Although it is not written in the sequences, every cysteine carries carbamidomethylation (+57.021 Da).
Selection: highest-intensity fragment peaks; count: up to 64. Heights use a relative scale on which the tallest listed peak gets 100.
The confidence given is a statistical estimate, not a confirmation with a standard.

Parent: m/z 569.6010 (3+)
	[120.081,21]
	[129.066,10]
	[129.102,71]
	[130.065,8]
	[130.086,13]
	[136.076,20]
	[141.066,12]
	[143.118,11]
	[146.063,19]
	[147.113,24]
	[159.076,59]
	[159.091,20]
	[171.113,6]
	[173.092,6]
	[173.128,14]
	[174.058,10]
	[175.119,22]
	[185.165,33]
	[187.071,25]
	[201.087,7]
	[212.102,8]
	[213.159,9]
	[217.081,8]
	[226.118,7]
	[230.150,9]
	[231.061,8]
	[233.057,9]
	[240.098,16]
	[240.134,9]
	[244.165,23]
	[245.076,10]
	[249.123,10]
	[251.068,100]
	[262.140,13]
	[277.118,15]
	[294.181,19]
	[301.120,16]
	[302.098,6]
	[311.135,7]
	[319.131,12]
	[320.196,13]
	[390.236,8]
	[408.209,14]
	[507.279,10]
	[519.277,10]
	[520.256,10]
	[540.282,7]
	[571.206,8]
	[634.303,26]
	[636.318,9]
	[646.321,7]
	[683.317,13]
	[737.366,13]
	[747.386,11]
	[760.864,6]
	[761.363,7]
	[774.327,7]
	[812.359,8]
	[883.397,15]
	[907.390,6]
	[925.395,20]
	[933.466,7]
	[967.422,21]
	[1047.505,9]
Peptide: DADETKNWIN[Deamidated]EKDK
Match probability: 0.98
PTMs: deamidation on N10 | Chemical formula: C72H111N19O29 | Monoisotopic mass: 1705.7795 Da | Precursor mass error: +1.0 ppm | Bond coverage: 10 of 13 | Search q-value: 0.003 | Precursor neutral mass: 1705.781 Da | Stretches of unproven order: D1-A2, E4-K6
Peak annotations: 129.102 is y(1)-H2O; 130.086 is y(1)-NH3; 147.113 is y(1); 159.076 is a(2); 159.091 is Imm-W; 187.071 is b(2); 262.140 is y(2); 302.098 is b(3); 390.236 is y(3); 519.277 is y(4); 634.303 is y(5); 747.386 is y(6); 760.864 is y(12)^2+; 761.363 is y(12)^2+ iso1; 774.327 is b(7); 933.466 is y(7); 1047.505 is y(8)

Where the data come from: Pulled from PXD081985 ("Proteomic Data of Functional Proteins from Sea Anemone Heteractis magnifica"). Sample conditions: organism: Heteractis magnifica; material: tentacle tissue. Proteins were cut into peptides with trypsin. Fragmentation was carried out by HCD, with Q Exactive as the instrument.